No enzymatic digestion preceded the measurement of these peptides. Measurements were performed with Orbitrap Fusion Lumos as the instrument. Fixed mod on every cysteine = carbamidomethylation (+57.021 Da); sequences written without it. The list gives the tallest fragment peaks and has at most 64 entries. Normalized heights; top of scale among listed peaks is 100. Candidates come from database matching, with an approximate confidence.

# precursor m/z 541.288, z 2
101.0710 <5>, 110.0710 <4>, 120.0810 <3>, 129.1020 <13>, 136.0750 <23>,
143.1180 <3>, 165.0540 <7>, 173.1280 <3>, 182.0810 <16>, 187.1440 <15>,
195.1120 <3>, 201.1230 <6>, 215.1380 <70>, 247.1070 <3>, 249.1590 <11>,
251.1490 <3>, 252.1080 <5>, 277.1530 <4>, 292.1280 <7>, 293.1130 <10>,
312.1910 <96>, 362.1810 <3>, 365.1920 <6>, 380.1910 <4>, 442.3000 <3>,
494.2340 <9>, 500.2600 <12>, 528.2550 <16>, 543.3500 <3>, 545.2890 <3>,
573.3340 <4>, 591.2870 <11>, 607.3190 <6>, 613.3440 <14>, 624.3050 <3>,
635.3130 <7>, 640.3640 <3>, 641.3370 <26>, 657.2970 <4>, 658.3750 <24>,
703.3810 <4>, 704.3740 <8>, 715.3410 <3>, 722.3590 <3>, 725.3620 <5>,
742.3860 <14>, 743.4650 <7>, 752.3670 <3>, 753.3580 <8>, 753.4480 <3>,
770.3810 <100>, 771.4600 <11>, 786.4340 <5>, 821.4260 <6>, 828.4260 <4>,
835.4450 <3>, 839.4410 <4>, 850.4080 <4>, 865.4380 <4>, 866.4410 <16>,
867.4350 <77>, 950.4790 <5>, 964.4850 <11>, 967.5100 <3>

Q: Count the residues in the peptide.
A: 9 residues.

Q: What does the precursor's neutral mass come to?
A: Neutral mass = 2 × (m/z − 1.00728) = 1080.561 Da.

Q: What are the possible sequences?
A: YLNHLEPPV [confident]

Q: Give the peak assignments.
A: 215.1380 -> y2 +PV, 312.1910 -> y3 +P, 277.1530 -> b2 +YL, 528.2550 -> b4 +NH, 641.3370 -> b5 +L, 770.3810 -> b6 +E, 867.4350 -> b7 +P, 964.4850 -> b8 +P, 752.3670 -> b6-H2O, 753.3580 -> b6-NH3, 850.4080 -> b7-NH3, 249.1590 -> a2, 500.2600 -> a4, 613.3440 -> a5, 742.3860 -> a6, 839.4410 -> a7, 195.1120 -> internal-PP, 251.1490 -> internal-HL, 252.1080 -> internal-NH, 362.1810 -> internal-HLE-H2O, 365.1920 -> internal-LNH, 380.1910 -> internal-HLE, 494.2340 -> internal-NHLE, 110.0710 -> Imm-H, 136.0750 -> Imm-Y

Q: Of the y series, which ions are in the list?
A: y2 and y3.

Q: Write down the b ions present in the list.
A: b2, b4, b5, b6, b7 and b8.

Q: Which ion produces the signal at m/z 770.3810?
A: That's b6 at m/z 770.3810, in other words the first 6 residues (YLNHLE), charge 1+.

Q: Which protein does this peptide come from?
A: Nuclear protein localization protein 4 homolog (NPLOC4, Q8TAT6, Homo sapiens), residues 151 to 159.